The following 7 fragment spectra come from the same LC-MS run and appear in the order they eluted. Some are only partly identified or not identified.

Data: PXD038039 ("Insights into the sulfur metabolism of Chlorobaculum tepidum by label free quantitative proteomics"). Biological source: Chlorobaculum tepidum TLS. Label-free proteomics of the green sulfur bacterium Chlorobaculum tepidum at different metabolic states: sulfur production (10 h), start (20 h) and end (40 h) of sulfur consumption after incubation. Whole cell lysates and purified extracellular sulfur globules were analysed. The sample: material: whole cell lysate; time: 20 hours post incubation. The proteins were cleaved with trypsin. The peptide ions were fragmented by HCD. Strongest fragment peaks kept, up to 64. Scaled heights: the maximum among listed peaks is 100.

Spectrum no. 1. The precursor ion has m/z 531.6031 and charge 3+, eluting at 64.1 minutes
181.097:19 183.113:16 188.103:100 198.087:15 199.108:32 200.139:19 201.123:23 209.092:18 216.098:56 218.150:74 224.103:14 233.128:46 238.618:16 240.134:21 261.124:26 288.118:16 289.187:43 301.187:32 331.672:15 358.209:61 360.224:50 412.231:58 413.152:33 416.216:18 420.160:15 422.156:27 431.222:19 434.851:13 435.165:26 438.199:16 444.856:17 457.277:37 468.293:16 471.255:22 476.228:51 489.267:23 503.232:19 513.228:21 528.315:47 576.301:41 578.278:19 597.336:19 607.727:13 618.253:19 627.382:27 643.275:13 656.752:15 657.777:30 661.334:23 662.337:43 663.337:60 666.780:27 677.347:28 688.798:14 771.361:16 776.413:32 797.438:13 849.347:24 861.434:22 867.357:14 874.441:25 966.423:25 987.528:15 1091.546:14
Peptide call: VVTHPPNELEPGM[Oxidation]R picked at isotope +1
Reliability: 0.40
Next best: VVTHPPNELEP[Oxidation]GMR picked at isotope +1 (prob. 0.05)
The fragments leave the site open.
Peaks accounted for for the first candidate:
181.097 19 ?
183.113 16 ?
188.103 100 ?
198.087 15 ?
199.108 32 ?
200.139 19 ?
201.123 23 ?
209.092 18 ?
216.098 56 ?
218.150 74 ?
224.103 14 ?
233.128 46 ?
238.618 16 y4(2+)
240.134 21 ?
261.124 26 ?
288.118 16 ?
289.187 43 ?
301.187 32 ?
331.672 15 ?
358.209 61 ?
360.224 50 ?
412.231 58 y4-64
413.152 33 ?
416.216 18 ?
420.160 15 ?
422.156 27 ?
431.222 19 ?
434.851 13 ?
435.165 26 ?
438.199 16 ?
444.856 17 ?
457.277 37 ?
468.293 16 ?
471.255 22 ?
476.228 51 y4
489.267 23 ?
503.232 19 ?
513.228 21 ?
528.315 47 ?
576.301 41 ?
578.278 19 y10(2+)
597.336 19 ?
607.727 13 ?
618.253 19 ?
627.382 27 ?
643.275 13 ?
656.752 15 ?
657.777 30 ?
661.334 23 ?
662.337 43 ?
663.337 60 ?
666.780 27 ?
677.347 28 ?
688.798 14 ?
771.361 16 ?
776.413 32 ?
797.438 13 ?
849.347 24 ?
861.434 22 ?
867.357 14 ?
874.441 25 b8
966.423 25 ?
987.528 15 b9
1091.546 14 y10-64

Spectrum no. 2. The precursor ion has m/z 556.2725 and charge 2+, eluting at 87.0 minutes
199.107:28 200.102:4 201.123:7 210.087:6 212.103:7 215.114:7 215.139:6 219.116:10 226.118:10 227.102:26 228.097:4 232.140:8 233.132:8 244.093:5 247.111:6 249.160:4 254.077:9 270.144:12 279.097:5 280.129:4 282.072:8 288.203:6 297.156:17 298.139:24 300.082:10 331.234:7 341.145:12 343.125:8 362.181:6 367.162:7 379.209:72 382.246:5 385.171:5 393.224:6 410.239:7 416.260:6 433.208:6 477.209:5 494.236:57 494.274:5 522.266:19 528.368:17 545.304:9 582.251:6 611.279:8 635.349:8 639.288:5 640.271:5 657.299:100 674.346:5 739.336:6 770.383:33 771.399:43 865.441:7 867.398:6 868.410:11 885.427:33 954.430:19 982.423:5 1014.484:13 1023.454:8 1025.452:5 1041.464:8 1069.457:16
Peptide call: PENPEEQLR
Reliability: 0.99
Modifications: none | Monoisotopic mass: 1110.5306 Da
Peaks accounted for:
199.107 28 a2
200.102 4 ?
201.123 7 ?
210.087 6 ?
212.103 7 ?
215.114 7 ?
215.139 6 ?
219.116 10 ?
226.118 10 ?
227.102 26 b2
228.097 4 ?
232.140 8 ?
233.132 8 ?
244.093 5 ?
247.111 6 ?
249.160 4 ?
254.077 9 ?
270.144 12 ?
279.097 5 ?
280.129 4 ?
282.072 8 ?
288.203 6 y2
297.156 17 ?
298.139 24 ?
300.082 10 ?
331.234 7 ?
341.145 12 b3
343.125 8 ?
362.181 6 ?
367.162 7 ?
379.209 72 ?
382.246 5 ?
385.171 5 ?
393.224 6 ?
410.239 7 ?
416.260 6 y3
433.208 6 ?
477.209 5 ?
494.236 57 ?
494.274 5 ?
522.266 19 ?
528.368 17 ?
545.304 9 y4
582.251 6 ?
611.279 8 ?
635.349 8 ?
639.288 5 ?
640.271 5 ?
657.299 100 ?
674.346 5 y5
739.336 6 ?
770.383 33 ?
771.399 43 y6
865.441 7 ?
867.398 6 ?
868.410 11 y7-17
885.427 33 ?
954.430 19 ?
982.423 5 ?
1014.484 13 y8
1023.454 8 ?
1025.452 5 ?
1041.464 8 ?
1069.457 16 ?

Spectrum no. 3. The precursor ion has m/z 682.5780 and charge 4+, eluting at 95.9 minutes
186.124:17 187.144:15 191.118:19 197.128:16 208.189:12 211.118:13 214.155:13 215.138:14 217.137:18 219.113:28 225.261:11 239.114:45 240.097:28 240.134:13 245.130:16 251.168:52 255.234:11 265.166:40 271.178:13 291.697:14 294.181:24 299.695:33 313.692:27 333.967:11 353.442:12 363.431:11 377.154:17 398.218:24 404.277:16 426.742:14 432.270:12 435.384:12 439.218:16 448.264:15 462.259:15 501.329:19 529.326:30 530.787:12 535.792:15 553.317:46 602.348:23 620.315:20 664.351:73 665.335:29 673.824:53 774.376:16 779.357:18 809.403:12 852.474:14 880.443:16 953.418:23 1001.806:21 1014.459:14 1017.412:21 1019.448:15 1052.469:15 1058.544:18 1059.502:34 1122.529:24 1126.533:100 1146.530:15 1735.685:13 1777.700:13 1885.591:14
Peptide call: RKFPPPEAFSSQSHISSM[Oxidation]EQYEK picked at isotope +1
Reliability: 0.90
Modifications: oxidation on M18 | Monoisotopic mass: 2725.2806 Da
Peaks accounted for:
186.124 17 ?
187.144 15 ?
191.118 19 ?
197.128 16 ?
208.189 12 ?
211.118 13 ?
214.155 13 ?
215.138 14 ?
217.137 18 ?
219.113 28 ?
225.261 11 ?
239.114 45 ?
240.097 28 ?
240.134 13 ?
245.130 16 ?
251.168 52 ?
255.234 11 ?
265.166 40 b4(2+)
271.178 13 ?
291.697 14 ?
294.181 24 ?
299.695 33 ?
313.692 27 b5(2+)
333.967 11 ?
353.442 12 ?
363.431 11 ?
377.154 17 ?
398.218 24 ?
404.277 16 a3
426.742 14 b7(2+)
432.270 12 b3
435.384 12 ?
439.218 16 y3
448.264 15 ?
462.259 15 b8(2+)
501.329 19 a4
529.326 30 b4
530.787 12 ?
535.792 15 b9(2+)
553.317 46 ?
602.348 23 ?
620.315 20 ?
664.351 73 ?
665.335 29 ?
673.824 53 ?
774.376 16 ?
779.357 18 y6-64
809.403 12 ?
852.474 14 b7
880.443 16 ?
953.418 23 y8-64
1001.806 21 ?
1014.459 14 ?
1017.412 21 y8
1019.448 15 ?
1052.469 15 ?
1058.544 18 ?
1059.502 34 ?
1122.529 24 ?
1126.533 100 ?
1146.530 15 ?
1735.685 13 ?
1777.700 13 ?
1885.591 14 ?

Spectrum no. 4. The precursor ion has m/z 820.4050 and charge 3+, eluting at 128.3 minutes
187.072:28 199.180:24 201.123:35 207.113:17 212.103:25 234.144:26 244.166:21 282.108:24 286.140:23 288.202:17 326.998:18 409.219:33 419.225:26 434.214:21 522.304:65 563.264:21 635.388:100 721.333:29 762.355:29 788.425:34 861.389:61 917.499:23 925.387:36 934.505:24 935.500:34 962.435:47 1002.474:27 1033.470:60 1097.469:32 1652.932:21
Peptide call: SIAHLIPDSVQTVATGM[Oxidation]TGEMQR picked at isotope +1
Reliability: 0.85
Next best: SIAHLIPDSVQ[Deamidated]TVATGM[Oxidation]TGEMQR (prob. 0.05)
The 1 Da shift has two readings: isotope or deamidation.
Modifications: oxidation on M17 | Monoisotopic mass: 2457.1992 Da
Peaks accounted for for the first candidate:
187.072 28 internal GE
199.180 24 ?
201.123 35 b2
207.113 17 ?
212.103 25 ?
234.144 26 ?
244.166 21 a3
282.108 24 ?
286.140 23 ?
288.202 17 ?
326.998 18 ?
409.219 33 b4
419.225 26 ?
434.214 21 y3
522.304 65 b5
563.264 21 y4
635.388 100 b6
721.333 29 y6
762.355 29 ?
788.425 34 ?
861.389 61 y8-64
917.499 23 ?
925.387 36 y8
934.505 24 b9
935.500 34 ?
962.435 47 y9-64
1002.474 27 ?
1033.470 60 y10-64
1097.469 32 y10
1652.932 21 ?

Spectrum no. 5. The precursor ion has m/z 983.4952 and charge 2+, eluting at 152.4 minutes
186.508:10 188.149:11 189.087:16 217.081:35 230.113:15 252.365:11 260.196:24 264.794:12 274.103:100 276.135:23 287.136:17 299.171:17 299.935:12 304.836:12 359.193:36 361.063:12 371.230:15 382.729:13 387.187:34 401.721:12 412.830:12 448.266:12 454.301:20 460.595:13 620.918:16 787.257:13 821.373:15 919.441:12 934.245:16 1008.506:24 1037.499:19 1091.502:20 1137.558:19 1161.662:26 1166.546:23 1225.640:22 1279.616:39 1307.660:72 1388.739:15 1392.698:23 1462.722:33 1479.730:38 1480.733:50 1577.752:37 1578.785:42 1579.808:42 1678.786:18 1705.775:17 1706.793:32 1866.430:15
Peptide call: SEGIVSLLEFRDDDEIK picked at isotope +1
Reliability: 0.99
Modifications: none | Monoisotopic mass: 1963.9739 Da
Peaks accounted for:
186.508 10 ?
188.149 11 ?
189.087 16 a2
217.081 35 b2
230.113 15 ?
252.365 11 ?
260.196 24 y2
264.794 12 ?
274.103 100 b3
276.135 23 ?
287.136 17 ?
299.171 17 ?
299.935 12 ?
304.836 12 ?
359.193 36 a4
361.063 12 ?
371.230 15 y3-18
382.729 13 ?
387.187 34 b4
401.721 12 ?
412.830 12 ?
448.266 12 ?
454.301 20 ?
460.595 13 ?
620.918 16 ?
787.257 13 ?
821.373 15 ?
919.441 12 ?
934.245 16 ?
1008.506 24 ?
1037.499 19 ?
1091.502 20 ?
1137.558 19 ?
1161.662 26 ?
1166.546 23 ?
1225.640 22 ?
1279.616 39 y10
1307.660 72 ?
1388.739 15 ?
1392.698 23 y11
1462.722 33 ?
1479.730 38 y12
1480.733 50 y12 isotope
1577.752 37 ?
1578.785 42 y13
1579.808 42 ?
1678.786 18 ?
1705.775 17 b15
1706.793 32 b15 isotope
1866.430 15 ?

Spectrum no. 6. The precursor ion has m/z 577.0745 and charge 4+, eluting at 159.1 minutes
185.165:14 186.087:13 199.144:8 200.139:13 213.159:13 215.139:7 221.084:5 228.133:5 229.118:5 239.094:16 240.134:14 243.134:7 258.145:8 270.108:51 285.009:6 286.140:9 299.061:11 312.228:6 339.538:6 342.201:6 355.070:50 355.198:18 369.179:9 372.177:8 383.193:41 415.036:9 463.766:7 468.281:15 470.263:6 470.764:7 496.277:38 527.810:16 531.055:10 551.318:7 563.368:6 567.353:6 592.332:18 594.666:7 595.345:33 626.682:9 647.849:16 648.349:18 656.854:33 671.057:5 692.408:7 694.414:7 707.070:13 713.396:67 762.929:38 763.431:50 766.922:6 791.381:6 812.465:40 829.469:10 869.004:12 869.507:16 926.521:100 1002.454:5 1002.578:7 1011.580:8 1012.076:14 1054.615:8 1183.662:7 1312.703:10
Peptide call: GGAPGDLIVVIEEKPHELFKR picked at isotope +1
Reliability: 0.99
Modifications: none | Monoisotopic mass: 2303.2638 Da
Peaks accounted for:
185.165 14 internal IV-28
186.087 13 b3
199.144 8 internal VV
200.139 13 ?
213.159 13 internal IV
215.139 7 internal IE-28
221.084 5 ?
228.133 5 ?
229.118 5 internal DL
239.094 16 ?
240.134 14 internal EK-18
243.134 7 internal IE
258.145 8 internal EK
270.108 51 internal PGD
285.009 6 ?
286.140 9 internal GDL
299.061 11 ?
312.228 6 internal IVV
339.538 6 ?
342.201 6 internal DLI
355.070 50 ?
355.198 18 internal EKP
369.179 9 ?
372.177 8 internal IEE
383.193 41 internal PGDL
415.036 9 ?
463.766 7 y7(2+)
468.281 15 ?
470.263 6 ?
470.764 7 ?
496.277 38 internal PGDLI
527.810 16 y8(2+)
531.055 10 ?
551.318 7 ?
563.368 6 y4
567.353 6 ?
592.332 18 y9(2+)
594.666 7 ?
595.345 33 internal PGDLIV
626.682 9 ?
647.849 16 y10-18(2+)
648.349 18 y10-18(2+) isotope
656.854 33 y10(2+)
671.057 5 ?
692.408 7 y5
694.414 7 ?
707.070 13 y18(3+)
713.396 67 y11(2+)
762.929 38 y12(2+)
763.431 50 y12(2+) isotope
766.922 6 ?
791.381 6 ?
812.465 40 y13(2+)
829.469 10 y6
869.004 12 y14(2+)
869.507 16 y14(2+) isotope
926.521 100 y7
1002.454 5 ?
1002.578 7 ?
1011.580 8 y17(2+)
1012.076 14 y17(2+) isotope
1054.615 8 y8
1183.662 7 y9
1312.703 10 y10

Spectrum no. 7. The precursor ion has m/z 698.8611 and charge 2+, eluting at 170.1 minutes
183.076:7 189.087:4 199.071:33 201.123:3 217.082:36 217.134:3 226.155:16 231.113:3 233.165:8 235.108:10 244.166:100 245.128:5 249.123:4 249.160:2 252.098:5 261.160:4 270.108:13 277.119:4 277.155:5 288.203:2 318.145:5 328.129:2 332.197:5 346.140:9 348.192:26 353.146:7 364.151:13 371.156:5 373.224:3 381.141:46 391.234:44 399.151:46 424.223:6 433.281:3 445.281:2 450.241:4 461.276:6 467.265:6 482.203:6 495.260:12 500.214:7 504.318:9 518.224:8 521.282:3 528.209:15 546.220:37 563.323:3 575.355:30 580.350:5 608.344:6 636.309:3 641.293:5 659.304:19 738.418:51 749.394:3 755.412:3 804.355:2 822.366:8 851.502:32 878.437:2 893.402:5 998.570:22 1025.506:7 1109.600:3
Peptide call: E[Dehydrated]ASEFLYALFPK
Reliability: 0.45
Next best: EAS[Dehydrated]EFLYALFPK (prob. 0.40)
The fragments leave the site open.
Peaks accounted for for the first candidate:
183.076 7 b2
189.087 4 internal SE-28
199.071 33 internal SE-18
201.123 3 ?
217.082 36 internal SE
217.134 3 internal FP-28
226.155 16 y2-18
231.113 3 ?
233.165 8 internal FL-28
235.108 10 internal YA
244.166 100 y2
245.128 5 internal FP
249.123 4 internal EF-28
249.160 2 internal LY-28
252.098 5 b3-18
261.160 4 internal FL
270.108 13 b3
277.119 4 internal EF
277.155 5 internal LY
288.203 2 ?
318.145 5 ?
328.129 2 ?
332.197 5 internal ALF
346.140 9 internal SEF-18
348.192 26 internal LYA
353.146 7 ?
364.151 13 internal SEF
371.156 5 a4
373.224 3 y3-18
381.141 46 b4-18
391.234 44 y3
399.151 46 b4
424.223 6 internal FLY
433.281 3 ?
445.281 2 ?
450.241 4 ?
461.276 6 internal LYAL
467.265 6 ?
482.203 6 ?
495.260 12 internal FLYA
500.214 7 ?
504.318 9 y4
518.224 8 a5
521.282 3 ?
528.209 15 b5-18
546.220 37 b5
563.323 3 ?
575.355 30 y5
580.350 5 ?
608.344 6 ?
636.309 3 ?
641.293 5 b6-18
659.304 19 b6
738.418 51 y6
749.394 3 ?
755.412 3 ?
804.355 2 b7-18
822.366 8 b7
851.502 32 y7
878.437 2 ?
893.402 5 b8
998.570 22 y8
1025.506 7 ?
1109.600 3 y9-18